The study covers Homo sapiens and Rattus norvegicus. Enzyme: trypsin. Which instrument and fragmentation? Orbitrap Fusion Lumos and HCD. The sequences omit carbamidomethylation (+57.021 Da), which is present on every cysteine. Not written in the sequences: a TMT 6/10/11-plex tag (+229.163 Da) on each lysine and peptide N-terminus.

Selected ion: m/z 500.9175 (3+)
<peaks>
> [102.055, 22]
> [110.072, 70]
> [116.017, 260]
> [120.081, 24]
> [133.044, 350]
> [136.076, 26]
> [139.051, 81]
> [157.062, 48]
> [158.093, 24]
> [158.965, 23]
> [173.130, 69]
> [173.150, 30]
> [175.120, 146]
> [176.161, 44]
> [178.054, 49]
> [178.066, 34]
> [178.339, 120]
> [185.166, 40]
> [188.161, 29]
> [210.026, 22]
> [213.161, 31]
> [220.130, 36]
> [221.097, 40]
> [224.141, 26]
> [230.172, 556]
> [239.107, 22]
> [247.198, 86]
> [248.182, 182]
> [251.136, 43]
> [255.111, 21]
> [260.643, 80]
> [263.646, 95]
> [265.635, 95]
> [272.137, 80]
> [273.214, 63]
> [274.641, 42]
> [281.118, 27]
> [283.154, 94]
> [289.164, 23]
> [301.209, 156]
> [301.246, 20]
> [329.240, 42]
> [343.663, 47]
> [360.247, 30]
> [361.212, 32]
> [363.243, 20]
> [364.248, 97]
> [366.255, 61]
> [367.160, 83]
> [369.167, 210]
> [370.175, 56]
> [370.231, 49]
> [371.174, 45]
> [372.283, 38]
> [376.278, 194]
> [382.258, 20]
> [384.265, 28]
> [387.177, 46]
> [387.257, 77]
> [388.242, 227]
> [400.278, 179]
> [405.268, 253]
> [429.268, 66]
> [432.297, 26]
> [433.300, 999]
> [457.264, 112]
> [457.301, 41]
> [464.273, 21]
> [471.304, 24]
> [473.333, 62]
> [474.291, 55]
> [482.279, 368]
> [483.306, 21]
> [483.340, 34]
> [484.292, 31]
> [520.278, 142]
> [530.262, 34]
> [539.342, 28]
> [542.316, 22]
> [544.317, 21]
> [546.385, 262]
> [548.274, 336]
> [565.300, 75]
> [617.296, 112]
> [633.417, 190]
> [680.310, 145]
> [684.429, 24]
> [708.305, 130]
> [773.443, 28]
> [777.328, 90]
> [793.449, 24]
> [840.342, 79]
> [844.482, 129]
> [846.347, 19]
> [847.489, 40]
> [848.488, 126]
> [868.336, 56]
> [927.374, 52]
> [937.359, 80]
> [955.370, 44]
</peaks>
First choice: ASCCCSLGK 99%
Mods: only the fixed ones; Formula: C54[13C]8H107N15[15N]2O19S3; Calculated monoisotopic mass: 1499.7300 Da; Mass error: +0.4 ppm; Intensity explained: 45%; Cleavages seen: 8 of 8; Neutral mass: 1499.731 Da; Residues the ladder does not order: none
What each peak is: y1 (376.278) | y2 (433.300) | y3 (546.385) | y4 (633.417) | y5 (793.449) | b1 (301.209) | b2 (388.242) | b3 (548.274) | b4 (708.305) | b5 (868.336) | b6 (955.370) | b2-H2O (370.231) | b3-H2O (530.262) | b6-H2O (937.359) | a1 (273.214) | a2 (360.247) | a3 (520.278) | a4 (680.310) | a5 (840.342) | a6 (927.374) | C(cam) immonium (133.044) | whole tag (230.172)